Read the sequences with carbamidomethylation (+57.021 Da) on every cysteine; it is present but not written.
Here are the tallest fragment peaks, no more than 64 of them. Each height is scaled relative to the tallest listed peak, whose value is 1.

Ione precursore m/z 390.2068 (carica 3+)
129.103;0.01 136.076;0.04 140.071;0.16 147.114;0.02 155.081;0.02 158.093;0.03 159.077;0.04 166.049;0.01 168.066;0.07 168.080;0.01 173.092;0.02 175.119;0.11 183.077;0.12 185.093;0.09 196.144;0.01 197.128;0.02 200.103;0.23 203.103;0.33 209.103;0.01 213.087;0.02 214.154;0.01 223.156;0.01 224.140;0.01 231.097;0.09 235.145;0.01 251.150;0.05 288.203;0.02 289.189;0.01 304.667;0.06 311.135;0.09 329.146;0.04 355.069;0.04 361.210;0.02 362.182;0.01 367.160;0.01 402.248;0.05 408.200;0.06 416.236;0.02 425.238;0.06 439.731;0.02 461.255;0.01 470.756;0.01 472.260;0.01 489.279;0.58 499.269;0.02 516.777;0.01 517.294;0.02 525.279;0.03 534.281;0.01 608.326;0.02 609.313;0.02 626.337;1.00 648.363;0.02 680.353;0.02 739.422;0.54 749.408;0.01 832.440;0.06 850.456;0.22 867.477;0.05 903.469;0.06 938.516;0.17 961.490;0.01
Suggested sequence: TEAQLHSNLR
Probability: 0.99
Other contenders: n/a
Modified residues: none
Precursor mass error: -0.9 ppm
Bond coverage: 9 of 9
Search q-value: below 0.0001
Interpreted peaks: 158.093 -> y1-NH3; 175.119 -> y1; 200.103 -> int(AQ); 203.103 -> a2; 213.087 -> b2-H2O; 223.156 -> int(LH-CO); 231.097 -> b2; 251.150 -> int(LH); 288.203 -> y2; 304.667 -> y5-H2O(2+); 311.135 -> int(EAQ-H2O); 329.146 -> int(EAQ); 361.210 -> y6-H2O(2+); 402.248 -> y3; 425.238 -> y7-H2O(2+); 489.279 -> y4; 525.279 -> y9-H2O(2+); 534.281 -> y9(2+); 608.326 -> y5-H2O; 609.313 -> y5-NH3; 626.337 -> y5; 739.422 -> y6; 850.456 -> y7-NH3; 867.477 -> y7; 938.516 -> y8

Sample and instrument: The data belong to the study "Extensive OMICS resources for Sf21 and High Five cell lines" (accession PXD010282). The study's record names Spodoptera frugiperda and Trichoplusia ni. Sample conditions: strain: High Five; material: cells; extract: tryptic peptides, high pH reversed-phase prefractionated; method: MaxQuant Andromeda peak list, HCD FTMS. Digestion of the proteins employed trypsin. Charge deconvolution was applied to those fragments whose charge was readable.